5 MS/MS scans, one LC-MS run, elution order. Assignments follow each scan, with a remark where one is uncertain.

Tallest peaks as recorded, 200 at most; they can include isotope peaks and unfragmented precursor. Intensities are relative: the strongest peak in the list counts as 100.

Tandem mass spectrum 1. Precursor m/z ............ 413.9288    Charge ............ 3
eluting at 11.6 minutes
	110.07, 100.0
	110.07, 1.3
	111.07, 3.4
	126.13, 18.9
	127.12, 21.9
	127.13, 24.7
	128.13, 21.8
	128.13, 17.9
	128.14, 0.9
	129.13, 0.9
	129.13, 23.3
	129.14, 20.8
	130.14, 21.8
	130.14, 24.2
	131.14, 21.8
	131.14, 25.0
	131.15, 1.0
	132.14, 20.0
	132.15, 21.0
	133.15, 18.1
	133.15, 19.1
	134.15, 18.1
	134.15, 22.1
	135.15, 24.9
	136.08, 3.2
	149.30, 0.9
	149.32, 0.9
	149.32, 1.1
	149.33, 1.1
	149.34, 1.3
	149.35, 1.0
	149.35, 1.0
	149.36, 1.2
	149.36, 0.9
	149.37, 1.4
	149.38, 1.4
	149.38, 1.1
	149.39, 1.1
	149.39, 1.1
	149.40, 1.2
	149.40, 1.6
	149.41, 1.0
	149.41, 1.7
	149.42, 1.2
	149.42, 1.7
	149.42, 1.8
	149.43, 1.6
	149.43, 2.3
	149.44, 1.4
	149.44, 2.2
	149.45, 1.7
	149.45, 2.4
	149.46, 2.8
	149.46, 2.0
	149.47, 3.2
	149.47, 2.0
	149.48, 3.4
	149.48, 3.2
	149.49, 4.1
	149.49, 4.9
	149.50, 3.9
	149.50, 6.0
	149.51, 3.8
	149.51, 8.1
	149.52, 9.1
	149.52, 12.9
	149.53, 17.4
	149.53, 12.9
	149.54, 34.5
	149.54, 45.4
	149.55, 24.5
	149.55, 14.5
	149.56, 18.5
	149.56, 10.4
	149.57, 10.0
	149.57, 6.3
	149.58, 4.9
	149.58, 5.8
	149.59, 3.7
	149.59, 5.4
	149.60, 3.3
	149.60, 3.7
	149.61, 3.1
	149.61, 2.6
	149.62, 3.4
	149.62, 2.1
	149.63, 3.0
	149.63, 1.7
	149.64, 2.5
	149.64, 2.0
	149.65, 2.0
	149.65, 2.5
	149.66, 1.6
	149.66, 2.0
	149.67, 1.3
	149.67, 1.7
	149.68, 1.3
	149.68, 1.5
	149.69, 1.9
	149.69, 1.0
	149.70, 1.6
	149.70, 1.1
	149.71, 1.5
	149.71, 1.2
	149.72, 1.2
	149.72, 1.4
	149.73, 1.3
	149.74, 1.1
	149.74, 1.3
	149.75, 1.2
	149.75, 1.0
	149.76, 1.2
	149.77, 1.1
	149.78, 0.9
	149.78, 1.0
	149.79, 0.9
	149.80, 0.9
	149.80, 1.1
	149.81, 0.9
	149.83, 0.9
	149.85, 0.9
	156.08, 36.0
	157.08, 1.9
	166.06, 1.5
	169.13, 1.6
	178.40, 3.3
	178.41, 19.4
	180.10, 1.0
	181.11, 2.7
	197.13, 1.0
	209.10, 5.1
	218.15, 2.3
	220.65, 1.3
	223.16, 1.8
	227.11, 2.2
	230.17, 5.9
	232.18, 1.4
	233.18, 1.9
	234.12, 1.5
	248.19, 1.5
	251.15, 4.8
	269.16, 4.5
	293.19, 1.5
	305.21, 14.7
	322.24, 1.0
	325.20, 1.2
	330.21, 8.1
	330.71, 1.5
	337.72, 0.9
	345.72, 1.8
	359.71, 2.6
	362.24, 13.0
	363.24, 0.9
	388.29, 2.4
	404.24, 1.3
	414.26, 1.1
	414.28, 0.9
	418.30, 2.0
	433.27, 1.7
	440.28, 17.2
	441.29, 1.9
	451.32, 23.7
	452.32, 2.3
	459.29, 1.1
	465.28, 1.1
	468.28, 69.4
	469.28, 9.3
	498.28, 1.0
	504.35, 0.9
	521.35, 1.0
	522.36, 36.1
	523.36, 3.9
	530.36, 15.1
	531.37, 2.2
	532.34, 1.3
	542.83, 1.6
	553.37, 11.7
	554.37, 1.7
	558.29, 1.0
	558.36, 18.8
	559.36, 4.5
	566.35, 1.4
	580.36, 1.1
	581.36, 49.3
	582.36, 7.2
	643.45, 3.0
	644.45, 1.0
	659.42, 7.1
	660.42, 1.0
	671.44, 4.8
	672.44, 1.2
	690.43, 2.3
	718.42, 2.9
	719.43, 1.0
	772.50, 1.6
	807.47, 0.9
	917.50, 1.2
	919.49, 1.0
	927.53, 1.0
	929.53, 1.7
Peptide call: no confident match
Observed mass: 1238.765 Da

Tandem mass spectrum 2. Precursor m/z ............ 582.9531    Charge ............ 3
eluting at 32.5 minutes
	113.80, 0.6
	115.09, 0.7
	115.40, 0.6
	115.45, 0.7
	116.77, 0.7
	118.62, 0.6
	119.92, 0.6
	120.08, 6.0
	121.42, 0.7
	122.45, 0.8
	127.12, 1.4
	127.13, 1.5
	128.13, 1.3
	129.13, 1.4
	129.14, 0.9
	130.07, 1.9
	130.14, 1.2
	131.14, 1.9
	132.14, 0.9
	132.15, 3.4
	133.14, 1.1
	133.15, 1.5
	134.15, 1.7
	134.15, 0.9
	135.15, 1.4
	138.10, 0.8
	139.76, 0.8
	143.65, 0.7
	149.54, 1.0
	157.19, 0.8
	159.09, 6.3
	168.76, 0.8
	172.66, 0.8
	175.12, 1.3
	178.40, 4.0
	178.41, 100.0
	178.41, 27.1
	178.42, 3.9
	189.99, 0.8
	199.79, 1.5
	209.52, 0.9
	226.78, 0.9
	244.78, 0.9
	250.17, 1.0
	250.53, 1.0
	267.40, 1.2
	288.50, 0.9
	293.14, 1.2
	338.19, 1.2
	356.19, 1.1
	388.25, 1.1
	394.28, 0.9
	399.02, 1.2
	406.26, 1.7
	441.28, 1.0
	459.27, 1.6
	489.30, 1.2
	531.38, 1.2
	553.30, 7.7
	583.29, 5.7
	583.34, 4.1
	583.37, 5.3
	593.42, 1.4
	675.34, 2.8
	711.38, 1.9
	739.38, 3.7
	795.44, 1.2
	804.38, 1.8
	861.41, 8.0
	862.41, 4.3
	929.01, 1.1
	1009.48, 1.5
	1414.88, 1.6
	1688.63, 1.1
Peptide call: unassigned
Observed mass: 1745.837 Da

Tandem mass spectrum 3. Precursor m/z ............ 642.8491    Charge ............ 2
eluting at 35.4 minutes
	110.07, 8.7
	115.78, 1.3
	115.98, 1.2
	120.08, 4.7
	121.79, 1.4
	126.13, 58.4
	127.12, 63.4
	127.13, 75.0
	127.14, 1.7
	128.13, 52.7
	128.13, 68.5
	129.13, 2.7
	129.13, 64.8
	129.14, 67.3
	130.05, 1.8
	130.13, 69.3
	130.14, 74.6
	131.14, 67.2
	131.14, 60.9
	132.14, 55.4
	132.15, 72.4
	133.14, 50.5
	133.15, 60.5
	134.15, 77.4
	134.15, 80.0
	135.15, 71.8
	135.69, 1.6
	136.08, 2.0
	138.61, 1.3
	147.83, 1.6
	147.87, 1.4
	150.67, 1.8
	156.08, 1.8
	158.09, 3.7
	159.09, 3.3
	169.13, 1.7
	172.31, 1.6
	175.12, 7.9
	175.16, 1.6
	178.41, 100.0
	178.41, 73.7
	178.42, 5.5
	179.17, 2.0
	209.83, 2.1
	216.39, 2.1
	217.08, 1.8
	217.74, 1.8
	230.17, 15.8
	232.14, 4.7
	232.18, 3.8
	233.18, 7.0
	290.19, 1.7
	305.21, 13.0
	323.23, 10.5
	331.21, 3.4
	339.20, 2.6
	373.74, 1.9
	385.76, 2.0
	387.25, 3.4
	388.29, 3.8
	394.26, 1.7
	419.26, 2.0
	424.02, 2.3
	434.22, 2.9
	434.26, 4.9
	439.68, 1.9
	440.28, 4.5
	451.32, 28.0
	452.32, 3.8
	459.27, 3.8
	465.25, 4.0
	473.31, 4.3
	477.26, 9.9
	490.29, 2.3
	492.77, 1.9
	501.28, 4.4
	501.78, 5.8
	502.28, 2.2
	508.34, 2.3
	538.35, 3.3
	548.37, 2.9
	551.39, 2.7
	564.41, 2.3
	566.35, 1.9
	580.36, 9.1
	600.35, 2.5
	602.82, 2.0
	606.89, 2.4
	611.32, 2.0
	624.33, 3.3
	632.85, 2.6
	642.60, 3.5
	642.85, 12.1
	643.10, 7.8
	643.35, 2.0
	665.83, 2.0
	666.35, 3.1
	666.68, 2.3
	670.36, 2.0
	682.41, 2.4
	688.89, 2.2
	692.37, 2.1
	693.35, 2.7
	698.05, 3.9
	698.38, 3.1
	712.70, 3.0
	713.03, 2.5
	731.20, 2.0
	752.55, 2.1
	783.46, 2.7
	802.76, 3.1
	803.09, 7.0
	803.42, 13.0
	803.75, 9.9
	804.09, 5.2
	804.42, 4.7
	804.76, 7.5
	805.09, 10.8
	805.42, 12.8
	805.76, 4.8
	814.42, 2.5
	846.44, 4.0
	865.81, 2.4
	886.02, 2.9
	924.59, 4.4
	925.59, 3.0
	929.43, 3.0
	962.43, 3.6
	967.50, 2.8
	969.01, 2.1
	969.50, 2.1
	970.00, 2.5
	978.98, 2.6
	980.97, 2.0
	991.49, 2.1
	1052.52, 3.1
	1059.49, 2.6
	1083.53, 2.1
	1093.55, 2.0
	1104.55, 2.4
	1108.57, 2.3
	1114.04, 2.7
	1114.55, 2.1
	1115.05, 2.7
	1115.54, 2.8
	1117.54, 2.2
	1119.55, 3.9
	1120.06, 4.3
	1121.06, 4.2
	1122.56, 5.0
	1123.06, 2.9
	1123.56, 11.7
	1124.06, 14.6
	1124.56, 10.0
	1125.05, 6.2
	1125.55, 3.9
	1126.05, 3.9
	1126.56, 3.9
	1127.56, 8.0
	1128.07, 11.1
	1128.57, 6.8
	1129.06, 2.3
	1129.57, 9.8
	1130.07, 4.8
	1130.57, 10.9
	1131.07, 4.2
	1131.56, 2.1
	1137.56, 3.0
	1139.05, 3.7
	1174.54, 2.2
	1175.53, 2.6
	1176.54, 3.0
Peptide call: no confident match
Observed mass: 1283.684 Da

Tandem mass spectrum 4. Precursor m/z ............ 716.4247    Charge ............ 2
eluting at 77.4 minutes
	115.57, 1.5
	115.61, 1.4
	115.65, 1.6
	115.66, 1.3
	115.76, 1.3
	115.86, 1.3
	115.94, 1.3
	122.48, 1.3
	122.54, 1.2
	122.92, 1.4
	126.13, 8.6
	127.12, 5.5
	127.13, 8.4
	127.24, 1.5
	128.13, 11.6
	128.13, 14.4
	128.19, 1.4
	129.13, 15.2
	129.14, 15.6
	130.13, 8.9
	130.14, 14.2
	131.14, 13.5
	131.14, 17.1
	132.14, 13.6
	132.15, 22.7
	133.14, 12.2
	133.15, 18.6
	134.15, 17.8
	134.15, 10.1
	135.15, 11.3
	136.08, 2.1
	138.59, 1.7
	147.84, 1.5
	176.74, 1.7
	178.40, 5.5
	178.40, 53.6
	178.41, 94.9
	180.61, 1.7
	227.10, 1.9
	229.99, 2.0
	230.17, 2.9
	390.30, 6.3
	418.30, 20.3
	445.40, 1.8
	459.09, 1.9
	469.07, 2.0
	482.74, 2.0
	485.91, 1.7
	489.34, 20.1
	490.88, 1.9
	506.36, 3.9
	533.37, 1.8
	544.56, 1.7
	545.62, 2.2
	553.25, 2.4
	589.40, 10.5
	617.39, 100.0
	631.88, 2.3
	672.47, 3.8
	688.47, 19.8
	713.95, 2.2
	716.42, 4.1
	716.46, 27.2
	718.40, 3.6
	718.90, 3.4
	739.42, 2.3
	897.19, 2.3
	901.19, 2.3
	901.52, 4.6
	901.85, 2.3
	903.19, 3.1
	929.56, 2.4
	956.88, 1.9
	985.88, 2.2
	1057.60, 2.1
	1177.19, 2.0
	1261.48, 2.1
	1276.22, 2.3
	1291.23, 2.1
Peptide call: no confident match
Observed mass: 1430.835 Da

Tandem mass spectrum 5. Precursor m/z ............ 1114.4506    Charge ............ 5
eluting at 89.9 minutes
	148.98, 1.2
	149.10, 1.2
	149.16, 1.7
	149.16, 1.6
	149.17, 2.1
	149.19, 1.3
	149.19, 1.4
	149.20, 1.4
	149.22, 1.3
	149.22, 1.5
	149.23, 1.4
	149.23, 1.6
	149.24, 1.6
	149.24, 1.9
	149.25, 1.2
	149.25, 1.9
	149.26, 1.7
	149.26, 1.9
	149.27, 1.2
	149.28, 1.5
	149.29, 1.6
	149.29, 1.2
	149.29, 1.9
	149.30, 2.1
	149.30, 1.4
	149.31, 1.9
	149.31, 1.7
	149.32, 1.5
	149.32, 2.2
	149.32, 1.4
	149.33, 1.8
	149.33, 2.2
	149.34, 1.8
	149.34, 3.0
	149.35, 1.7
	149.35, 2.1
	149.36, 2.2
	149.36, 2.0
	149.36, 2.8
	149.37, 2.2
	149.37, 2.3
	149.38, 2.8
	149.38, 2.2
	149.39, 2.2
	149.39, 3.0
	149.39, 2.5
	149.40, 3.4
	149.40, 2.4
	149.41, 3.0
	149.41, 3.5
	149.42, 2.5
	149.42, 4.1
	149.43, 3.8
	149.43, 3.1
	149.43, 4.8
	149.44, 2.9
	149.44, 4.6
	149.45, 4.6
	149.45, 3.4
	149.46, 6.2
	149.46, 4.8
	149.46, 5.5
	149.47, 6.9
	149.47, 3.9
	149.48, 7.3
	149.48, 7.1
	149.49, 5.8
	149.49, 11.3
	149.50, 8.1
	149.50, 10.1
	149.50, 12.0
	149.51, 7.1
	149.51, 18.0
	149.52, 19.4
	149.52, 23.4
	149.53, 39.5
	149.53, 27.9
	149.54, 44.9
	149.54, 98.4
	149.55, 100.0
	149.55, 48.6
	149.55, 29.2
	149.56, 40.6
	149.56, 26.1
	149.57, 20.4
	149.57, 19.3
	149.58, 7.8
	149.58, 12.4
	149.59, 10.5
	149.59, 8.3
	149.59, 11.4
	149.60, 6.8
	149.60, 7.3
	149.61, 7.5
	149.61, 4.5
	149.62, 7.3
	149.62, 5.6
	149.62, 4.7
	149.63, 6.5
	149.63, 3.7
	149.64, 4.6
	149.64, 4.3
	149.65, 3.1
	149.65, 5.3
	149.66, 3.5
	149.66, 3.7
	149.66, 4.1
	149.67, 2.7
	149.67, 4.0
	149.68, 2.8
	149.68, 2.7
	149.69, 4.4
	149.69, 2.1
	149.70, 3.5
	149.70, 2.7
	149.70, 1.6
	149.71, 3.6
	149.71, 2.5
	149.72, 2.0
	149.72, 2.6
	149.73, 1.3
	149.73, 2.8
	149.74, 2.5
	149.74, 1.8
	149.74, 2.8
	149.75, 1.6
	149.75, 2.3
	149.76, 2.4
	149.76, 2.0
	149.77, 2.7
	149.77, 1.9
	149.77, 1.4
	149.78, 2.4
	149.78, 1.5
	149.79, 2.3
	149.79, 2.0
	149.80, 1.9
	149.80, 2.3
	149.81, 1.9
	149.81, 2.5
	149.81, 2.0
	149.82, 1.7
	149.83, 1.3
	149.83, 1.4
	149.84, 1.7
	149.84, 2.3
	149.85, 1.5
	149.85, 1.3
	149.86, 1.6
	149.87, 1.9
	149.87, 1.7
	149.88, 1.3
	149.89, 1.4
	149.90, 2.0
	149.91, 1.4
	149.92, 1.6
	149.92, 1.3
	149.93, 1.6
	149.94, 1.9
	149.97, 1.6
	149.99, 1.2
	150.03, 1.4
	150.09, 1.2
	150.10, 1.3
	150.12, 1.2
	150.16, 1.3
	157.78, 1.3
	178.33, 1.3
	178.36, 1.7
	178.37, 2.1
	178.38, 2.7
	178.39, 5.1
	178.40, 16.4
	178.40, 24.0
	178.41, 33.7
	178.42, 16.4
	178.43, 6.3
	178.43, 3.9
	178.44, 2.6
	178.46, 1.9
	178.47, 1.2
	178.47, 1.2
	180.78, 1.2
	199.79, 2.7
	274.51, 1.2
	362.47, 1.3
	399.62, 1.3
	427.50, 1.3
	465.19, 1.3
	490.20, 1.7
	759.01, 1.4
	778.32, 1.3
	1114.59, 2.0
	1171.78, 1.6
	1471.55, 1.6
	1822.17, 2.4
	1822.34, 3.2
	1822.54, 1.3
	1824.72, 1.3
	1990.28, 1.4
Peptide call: no confident match
Observed mass: 5567.217 Da

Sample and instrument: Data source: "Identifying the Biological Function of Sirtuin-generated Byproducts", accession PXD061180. The analysed material came from Homo sapiens. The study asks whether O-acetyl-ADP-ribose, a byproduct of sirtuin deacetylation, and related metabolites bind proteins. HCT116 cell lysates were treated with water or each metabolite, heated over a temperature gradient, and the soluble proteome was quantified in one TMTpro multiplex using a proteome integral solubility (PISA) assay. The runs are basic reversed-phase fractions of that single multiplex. Peptides were generated by digestion with trypsin. The instrument was Orbitrap Fusion Lumos, and the fragmentation method was HCD.